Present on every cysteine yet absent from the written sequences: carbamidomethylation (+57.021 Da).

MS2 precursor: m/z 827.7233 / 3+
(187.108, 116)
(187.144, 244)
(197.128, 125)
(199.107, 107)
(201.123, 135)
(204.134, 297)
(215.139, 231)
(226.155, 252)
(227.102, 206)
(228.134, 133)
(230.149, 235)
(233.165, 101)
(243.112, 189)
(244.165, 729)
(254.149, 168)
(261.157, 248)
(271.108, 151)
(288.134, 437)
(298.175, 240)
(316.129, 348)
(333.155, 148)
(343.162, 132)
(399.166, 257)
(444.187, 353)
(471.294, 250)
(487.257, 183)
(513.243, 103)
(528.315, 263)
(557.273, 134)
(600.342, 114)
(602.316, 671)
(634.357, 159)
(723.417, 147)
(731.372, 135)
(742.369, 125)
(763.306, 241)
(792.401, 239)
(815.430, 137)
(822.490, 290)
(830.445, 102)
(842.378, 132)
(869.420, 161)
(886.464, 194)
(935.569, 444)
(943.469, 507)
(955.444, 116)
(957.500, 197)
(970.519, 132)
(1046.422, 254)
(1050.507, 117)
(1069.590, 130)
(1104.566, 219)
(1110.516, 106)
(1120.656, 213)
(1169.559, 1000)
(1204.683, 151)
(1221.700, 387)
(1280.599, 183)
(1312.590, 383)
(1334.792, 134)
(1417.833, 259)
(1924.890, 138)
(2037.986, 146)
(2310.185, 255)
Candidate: TLM[Oxidation]EM[Oxidation]NGKLFDDLTSSYKAER (weak)
Peak annotations:
1169.559: y10
215.139: b2
1050.507: b9
1312.590: b11
197.128: b2-18
298.175: b3-64
187.144: a2

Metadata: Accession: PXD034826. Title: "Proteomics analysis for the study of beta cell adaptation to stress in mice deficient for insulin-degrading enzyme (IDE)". Species: Mus musculus. The sample: strain: NOD; material: pancreatic islets. The protease used was trypsin. Which instrument? timsTOF. The peak lists were processed by MaxQuant, which moves fragments of known charge to their 1+ m/z.